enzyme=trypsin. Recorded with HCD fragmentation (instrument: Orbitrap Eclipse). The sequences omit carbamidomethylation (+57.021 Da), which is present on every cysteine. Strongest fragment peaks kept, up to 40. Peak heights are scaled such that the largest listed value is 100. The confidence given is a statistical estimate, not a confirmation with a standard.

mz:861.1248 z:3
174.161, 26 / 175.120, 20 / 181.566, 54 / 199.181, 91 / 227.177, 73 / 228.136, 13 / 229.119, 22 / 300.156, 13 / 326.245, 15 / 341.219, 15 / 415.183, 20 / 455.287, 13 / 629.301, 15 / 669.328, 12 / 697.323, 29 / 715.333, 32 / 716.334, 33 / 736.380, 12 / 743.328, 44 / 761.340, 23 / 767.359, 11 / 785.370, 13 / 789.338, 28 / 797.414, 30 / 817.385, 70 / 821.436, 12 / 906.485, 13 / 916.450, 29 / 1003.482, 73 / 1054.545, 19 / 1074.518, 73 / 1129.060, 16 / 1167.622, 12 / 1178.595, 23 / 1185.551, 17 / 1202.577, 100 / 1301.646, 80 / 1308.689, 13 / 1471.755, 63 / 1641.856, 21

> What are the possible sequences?
IIVEADEK[+42.0106]K[+42.0106]GIVQASVTSSTHER
Assignment confidence: highly likely, 90%

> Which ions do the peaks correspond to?
y1 = 175.120, a2 = 199.181, b2 = 227.177, internal K[+42.0106]G = 228.136, internal VE = 229.119, internal EK[+42.0106] = 300.156, b3 = 326.245, internal K[+42.0106]K[+42.0106] = 341.219, internal DEK[+42.0106] = 415.183, b4 = 455.287, y5 = 629.301, y6 = 716.334, y14^2 = 736.380, y7 = 817.385, y15^2 = 821.436, y16^2 = 906.485, y8 = 916.450, y9 = 1003.482, y10 = 1074.518, b10 = 1167.622, y11-NH3 = 1185.551, y11 = 1202.577, y12 = 1301.646, y14 = 1471.755, y15 = 1641.856

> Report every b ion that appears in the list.
b2, b3, b4 and b10.